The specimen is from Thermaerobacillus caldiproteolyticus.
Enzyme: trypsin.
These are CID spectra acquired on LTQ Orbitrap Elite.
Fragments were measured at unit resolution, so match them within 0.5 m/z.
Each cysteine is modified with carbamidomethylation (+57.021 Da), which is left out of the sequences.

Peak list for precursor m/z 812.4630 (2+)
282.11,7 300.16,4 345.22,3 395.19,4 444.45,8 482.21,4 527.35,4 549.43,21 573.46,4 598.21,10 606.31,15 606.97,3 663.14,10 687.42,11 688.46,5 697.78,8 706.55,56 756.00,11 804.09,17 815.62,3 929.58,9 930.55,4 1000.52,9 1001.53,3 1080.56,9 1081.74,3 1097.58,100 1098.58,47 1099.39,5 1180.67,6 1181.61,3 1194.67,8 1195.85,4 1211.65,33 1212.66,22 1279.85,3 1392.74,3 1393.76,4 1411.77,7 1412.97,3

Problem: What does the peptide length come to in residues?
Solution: Length: 15 residues.

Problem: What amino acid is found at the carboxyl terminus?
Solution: Arginine [R].

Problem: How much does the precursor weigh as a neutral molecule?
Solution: 1622.911 Da, from (m/z − 1.00728) × 2.

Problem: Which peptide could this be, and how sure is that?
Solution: IVSINPANKNEVIGR
Reliability: 99%

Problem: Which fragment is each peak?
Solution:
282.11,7 [b3-H2O] 300.16,4 [b3] 345.22,3 [y3] 395.19,4 [b4-H2O] 444.45,8 [y4] 482.21,4 [unassigned] 527.35,4 [b5] 549.43,21 [y10 2+] 573.46,4 [y5] 598.21,10 [unassigned] 606.31,15 [b6-H2O or y11 2+] 606.97,3 [unassigned] 663.14,10 [y12 2+] 687.42,11 [y6] 688.46,5 [y6 isotope] 697.78,8 [unassigned] 706.55,56 [y13 2+] 756.00,11 [y14 2+] 804.09,17 [unassigned] 815.62,3 [y7] 929.58,9 [y8] 930.55,4 [y8 isotope] 1000.52,9 [y9] 1001.53,3 [y9 isotope] 1080.56,9 [y10-NH3] 1081.74,3 [y10-NH3 isotope] 1097.58,100 [y10] 1098.58,47 [y10 isotope] 1099.39,5 [unassigned] 1180.67,6 [b11] 1181.61,3 [b11 isotope] 1194.67,8 [y11-NH3] 1195.85,4 [y11-NH3 isotope] 1211.65,33 [y11] 1212.66,22 [y11 isotope] 1279.85,3 [b12] 1392.74,3 [b13] 1393.76,4 [y13-H2O] 1411.77,7 [y13] 1412.97,3 [unassigned]

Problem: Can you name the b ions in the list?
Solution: b3, b5, b11, b12 and b13.

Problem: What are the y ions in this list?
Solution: y3, y4, y5, y6, y7, y8, y9, y10, y11, y12, y13 and y14.